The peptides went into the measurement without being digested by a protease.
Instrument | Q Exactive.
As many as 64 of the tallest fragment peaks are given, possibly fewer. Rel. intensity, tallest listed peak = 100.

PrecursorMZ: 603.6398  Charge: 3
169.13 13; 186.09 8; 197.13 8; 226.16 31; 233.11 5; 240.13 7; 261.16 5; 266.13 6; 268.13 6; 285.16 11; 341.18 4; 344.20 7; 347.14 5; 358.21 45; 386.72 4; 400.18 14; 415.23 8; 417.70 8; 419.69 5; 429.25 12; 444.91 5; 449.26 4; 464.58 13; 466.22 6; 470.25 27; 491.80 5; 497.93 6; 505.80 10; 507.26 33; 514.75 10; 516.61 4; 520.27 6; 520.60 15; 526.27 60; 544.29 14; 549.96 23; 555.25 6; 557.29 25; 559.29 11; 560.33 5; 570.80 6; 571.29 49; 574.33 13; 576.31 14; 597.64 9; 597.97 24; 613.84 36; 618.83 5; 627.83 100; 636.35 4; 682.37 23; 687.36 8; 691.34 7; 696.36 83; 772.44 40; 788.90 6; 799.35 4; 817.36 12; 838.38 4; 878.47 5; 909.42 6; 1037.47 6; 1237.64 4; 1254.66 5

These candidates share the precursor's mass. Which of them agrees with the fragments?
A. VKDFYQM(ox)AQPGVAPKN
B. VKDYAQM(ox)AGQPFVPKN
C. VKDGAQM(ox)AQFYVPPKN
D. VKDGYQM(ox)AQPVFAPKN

Answer D: VKDGYQM(ox)AQPVFAPKN. How many b and y ions match? 3 for A, 3 for B, 2 for C and 11 for D.

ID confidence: 99%
Labelled peaks: y2 = 261.16; y3-NH3 = 341.18; PVF internal = 344.20; QM(ox)A internal = 347.14; y3 = 358.21; y7(2+) = 386.72; PVFA internal = 415.23; b7(2+) = 419.69; y4 = 429.25; y5-NH3 = 559.29; y5 = 576.31; precursor-H2O(3+) = 597.64; precursor-NH3(3+) = 597.97; b6 = 691.34; y7 = 772.44; b7 = 838.38; b8 = 909.42; b9 = 1037.47